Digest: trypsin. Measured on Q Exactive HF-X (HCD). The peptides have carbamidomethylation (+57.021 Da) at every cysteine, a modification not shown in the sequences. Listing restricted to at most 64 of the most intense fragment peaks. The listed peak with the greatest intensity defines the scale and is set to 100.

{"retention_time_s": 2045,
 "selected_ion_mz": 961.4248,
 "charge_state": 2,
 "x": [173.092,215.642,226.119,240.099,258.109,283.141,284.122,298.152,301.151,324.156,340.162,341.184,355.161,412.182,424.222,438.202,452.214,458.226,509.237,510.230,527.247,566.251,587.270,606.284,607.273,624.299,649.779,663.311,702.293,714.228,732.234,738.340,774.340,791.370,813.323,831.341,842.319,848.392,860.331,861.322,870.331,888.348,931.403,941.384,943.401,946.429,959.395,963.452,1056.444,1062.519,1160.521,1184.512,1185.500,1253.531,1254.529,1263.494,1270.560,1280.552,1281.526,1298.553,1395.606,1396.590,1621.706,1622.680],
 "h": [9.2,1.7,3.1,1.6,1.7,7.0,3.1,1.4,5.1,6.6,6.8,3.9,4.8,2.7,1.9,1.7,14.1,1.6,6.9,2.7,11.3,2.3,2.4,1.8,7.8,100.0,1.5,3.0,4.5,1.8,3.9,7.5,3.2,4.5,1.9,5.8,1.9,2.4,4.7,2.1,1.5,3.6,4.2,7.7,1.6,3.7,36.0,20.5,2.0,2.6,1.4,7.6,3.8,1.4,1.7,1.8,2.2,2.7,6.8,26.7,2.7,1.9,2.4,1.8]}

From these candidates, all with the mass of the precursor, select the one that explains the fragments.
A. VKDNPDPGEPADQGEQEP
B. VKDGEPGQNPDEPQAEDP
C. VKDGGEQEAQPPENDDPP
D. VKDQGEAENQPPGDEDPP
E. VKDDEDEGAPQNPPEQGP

The answer is E. b and y ions matched: 1 for A, 0 for B, 0 for C, 0 for D and 18 for E.

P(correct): 0.99
Assigned peaks: y2 (173.092), PQ internal (226.119), EQ-H2O internal (240.099), EQ internal (258.109), y3-H2O (283.141), y3-NH3 (284.122), y3 (301.151), PPE internal (324.156), PQN internal (340.162), PEQ internal (355.161), y4-H2O (412.182), NPPE internal (438.202), PPEQ internal (452.214), b4 (458.226), y5-H2O (509.237), y5 (527.247), b5 (587.270), y6-H2O (606.284), y6-NH3 (607.273), y6 (624.299), b12²⁺ (649.779), PQNPPE internal (663.311), b6 (702.293), y7 (738.340), b7-H2O (813.323), b7 (831.341), y8-H2O (848.392), b8 (888.348), a9 (931.403), b9-H2O (941.384), y9-NH3 (946.429), b9 (959.395), y9 (963.452), b10 (1056.444), b11 (1184.512), a12 (1270.560), b12-H2O (1280.552), b12-NH3 (1281.526), b12 (1298.553), b13 (1395.606), b15 (1621.706)